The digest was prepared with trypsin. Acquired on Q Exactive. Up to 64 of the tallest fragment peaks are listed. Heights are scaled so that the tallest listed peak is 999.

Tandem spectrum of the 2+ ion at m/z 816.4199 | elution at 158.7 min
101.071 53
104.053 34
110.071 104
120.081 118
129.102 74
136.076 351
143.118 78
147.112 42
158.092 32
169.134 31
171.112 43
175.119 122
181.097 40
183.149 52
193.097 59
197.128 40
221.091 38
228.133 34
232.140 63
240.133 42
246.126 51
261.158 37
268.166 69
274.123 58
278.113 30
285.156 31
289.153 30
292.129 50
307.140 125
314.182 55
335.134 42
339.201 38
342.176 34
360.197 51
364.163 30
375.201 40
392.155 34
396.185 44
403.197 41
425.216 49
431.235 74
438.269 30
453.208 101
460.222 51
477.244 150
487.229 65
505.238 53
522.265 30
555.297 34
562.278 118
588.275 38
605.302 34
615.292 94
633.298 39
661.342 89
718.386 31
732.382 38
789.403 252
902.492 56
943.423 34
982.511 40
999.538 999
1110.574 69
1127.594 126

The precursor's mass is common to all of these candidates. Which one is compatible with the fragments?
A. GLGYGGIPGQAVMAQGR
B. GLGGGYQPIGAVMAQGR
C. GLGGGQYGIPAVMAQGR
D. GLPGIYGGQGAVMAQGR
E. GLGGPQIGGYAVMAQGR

GLGGGYQPIGAVMAQGR, choice B.

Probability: 0.99
Ions assigned: y1 +R at 175.119, y2 +G at 232.140, y3 +Q at 360.197, y4 +A at 431.235, y5 +M at 562.278, y6 +V at 661.342, y7 +A at 732.382, y8 +G at 789.403, y9 +I at 902.492, y10 +P at 999.538, y11 +Q at 1127.594, b2 +GL at 171.112, b3 +G at 228.133, b4 +G at 285.156, b5 +G at 342.176, b6 +Y at 505.238, b7 +Q at 633.298, y1-17 at 158.092, y10-17 at 982.511, y11-17 at 1110.574, b6-18 at 487.229, b7-18 at 615.292, a2 at 143.118, a5 at 314.182, a6 at 477.244, a7 at 605.302, int. GY-28 at 193.097, int. GY at 221.091, int. PIG at 268.166, int. GGY at 278.113, int. YQ at 292.129, int. GGGY at 335.134, int. QPI at 339.201, int. PIGAV at 438.269, Q immonium at 101.071, M immonium at 104.053, Y immonium at 136.076